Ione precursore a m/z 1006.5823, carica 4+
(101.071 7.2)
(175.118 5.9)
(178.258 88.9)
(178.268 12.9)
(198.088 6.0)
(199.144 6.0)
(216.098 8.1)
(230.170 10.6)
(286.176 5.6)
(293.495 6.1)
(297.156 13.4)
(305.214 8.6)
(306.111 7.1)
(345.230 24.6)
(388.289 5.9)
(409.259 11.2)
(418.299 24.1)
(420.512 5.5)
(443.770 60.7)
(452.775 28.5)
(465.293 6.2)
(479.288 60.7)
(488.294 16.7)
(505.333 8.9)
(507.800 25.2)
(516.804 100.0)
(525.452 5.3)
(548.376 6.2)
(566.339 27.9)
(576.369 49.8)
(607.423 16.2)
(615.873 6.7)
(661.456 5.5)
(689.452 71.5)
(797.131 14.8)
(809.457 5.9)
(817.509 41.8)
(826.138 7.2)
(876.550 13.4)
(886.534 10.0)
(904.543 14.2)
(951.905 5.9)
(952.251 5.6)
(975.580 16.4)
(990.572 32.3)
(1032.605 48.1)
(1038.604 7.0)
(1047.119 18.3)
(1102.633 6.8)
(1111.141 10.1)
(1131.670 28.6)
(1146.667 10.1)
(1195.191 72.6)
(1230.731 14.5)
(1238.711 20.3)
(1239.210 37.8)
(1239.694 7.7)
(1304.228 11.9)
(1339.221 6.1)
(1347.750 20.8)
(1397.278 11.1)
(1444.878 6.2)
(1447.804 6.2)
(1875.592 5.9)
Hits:
1) [TMTpro]-ISALQSAGVVVSMSPAQLGTTIYK[TMTpro]EFEK[TMTpro]R, 0.90
Formula: C162[13C]21H303N39[15N]6O52S
Precursor mass error: +7.6 ppm
Share of listed intensity explained: 57%
Cleavages seen: 21 of 28
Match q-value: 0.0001
Neutral mass: 4022.300 Da
Stretches of unproven order: G19-Y23, K24-E27
Ions assigned:
1195.19: y15(2+)
689.45: b4
576.37: b3
1032.61: b8
817.51: b5
1239.21: y16(2+) isotope
990.57: y11(2+)
1131.67: b9
418.30: b1
1347.75: y18(2+)
1238.71: y16(2+)
1047.12: y12(2+)
975.58: b7
607.42: y2
797.13: y15(3+)
1230.73: b10
904.54: b6
876.55: a6
297.16: internal-PAQ
1304.23: y17(2+)
1397.28: y19(2+)
1111.14: y13(2+)
1146.67: y14(2+)
886.53: b6-18
505.33: b2
305.21: cleaved tag
216.10: internal-QS
101.07: imm(Q)
826.14: y16(3+)
306.11: internal-SMS
1038.60: y12-17(2+)
1102.63: y13-17(2+)
548.38: a3
1444.88: y6
1339.22: y18-17(2+)
198.09: internal-QS-18
199.14: internal-VV
175.12: y1
286.18: internal-VVS
661.46: a4

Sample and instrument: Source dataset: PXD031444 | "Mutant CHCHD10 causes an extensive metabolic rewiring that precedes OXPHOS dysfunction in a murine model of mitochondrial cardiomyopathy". Biological source: Mus musculus. Conditions of this sample: material: heart. Proteolysis: trypsin. These are HCD spectra acquired on Orbitrap Fusion Lumos.